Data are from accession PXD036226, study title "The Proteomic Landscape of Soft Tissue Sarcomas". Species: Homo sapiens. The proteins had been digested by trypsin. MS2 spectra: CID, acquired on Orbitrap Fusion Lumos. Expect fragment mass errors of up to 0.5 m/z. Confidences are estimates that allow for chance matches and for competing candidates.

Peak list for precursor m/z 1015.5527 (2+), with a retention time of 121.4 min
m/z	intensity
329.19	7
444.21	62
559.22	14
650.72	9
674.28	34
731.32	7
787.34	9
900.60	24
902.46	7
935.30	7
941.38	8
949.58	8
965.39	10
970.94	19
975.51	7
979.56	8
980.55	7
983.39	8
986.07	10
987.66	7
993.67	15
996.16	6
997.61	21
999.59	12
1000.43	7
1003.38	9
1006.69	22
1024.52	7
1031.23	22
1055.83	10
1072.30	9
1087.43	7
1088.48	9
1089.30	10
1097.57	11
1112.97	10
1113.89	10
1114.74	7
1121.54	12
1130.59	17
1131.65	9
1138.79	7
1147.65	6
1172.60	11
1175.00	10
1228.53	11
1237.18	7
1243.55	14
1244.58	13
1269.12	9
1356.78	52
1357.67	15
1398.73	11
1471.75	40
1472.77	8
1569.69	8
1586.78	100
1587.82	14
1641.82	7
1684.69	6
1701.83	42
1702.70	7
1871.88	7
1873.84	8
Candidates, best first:
* (tmt)-VN(deam)DDIIVNWVNETLR: 0.99
Chemical formula: C87[13C]4H145N22[15N]O29; Calculated monoisotopic mass: 2029.0683 Da; From protein: Plastin-2 (LCP1, P13796); Order not fixed by the main ion series: N8-W9, N11-E12, T13-R15
Explained peaks: y13 = 1586.78; b2 = 444.21; y11 = 1356.78; y14 = 1701.83; y12 = 1471.75; b4 = 674.28; b6 = 900.60; prec-H2O^2+ = 1006.69; y9 = 1130.59; y11 isotope = 1357.67; y13 isotope = 1587.82; b3 = 559.22; y10 = 1243.55; y10 isotope = 1244.58; b7 = 999.59; b10 = 1398.73; b5 = 787.34; y9 isotope = 1131.65; y12 isotope = 1472.77; y13-NH3 = 1569.69; y14 isotope = 1702.70; b1 = 329.19; b12 = 1641.82; b7 isotope = 1000.43; y6 = 731.32; y14-NH3 = 1684.69